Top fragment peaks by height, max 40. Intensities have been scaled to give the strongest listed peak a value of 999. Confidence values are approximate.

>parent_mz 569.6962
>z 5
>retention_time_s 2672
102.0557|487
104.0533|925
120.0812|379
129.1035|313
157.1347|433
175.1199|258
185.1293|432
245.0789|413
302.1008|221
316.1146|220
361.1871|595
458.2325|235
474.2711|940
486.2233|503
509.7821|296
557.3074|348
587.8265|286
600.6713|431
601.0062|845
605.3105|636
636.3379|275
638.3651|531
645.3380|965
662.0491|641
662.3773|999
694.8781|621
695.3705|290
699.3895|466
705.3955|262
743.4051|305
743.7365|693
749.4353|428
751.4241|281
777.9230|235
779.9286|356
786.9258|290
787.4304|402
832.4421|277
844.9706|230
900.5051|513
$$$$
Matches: {"IAGDEMDEAIIQHVKKAYNLMIGER": "99%"}
Modifications: none | Elemental formula: C123H202N34O39S2 | Calculated monoisotopic mass: 2843.4310 Da | Mass error: +4.8 ppm | Matched intensity: 58% | Backbone bonds with an ion: 12 of 24 | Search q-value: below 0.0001 | Source protein: Cell shape-determining protein MreB (mreB, A0A1M6FJQ7) | Protein positions: 182-206 | Observed mass: 2843.445 Da | Order not fixed by the main ion series: I1-A2, G3-E5, D7-E8, I11-Q12, H13-Y18, N19-L20, G23-E24
Fragment annotation: 175.1199 y1 +R, 361.1871 y3 +GE, 474.2711 y4 +I, 605.3105 y5 +M, 832.4421 y7 +NL, 779.9286 y13^2, 900.5051 y15^2 +IQ, 600.6713 y15^3, 638.3651 y16^3 +I, 662.0491 y17^3 +A, 743.4051 y19^3 +DE, 185.1293 b2 +IA, 486.2233 b5 +GDE, 157.1347 a2, 245.0789 internal-DE, 302.1008 internal-GDE, 316.1146 internal-DEA, 102.0557 imm. E, 104.0533 imm. M, 601.0062 y15^3 isotope, 743.7365 y19^3 isotope

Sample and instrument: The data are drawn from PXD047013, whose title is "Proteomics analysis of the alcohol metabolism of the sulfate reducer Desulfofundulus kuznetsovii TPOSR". Organism of origin: Desulfofundulus sp. TPOSR. Sample details: strain: TPOSR (DSM 110707); genome: GCF_011393055.1; material: cells; treatment: lactate (20 mM) as electron donor; time: mid-exponential phase. Proteins were digested with trypsin. The fragmentation method was HCD, and the measurements were made on Orbitrap Exploris 480.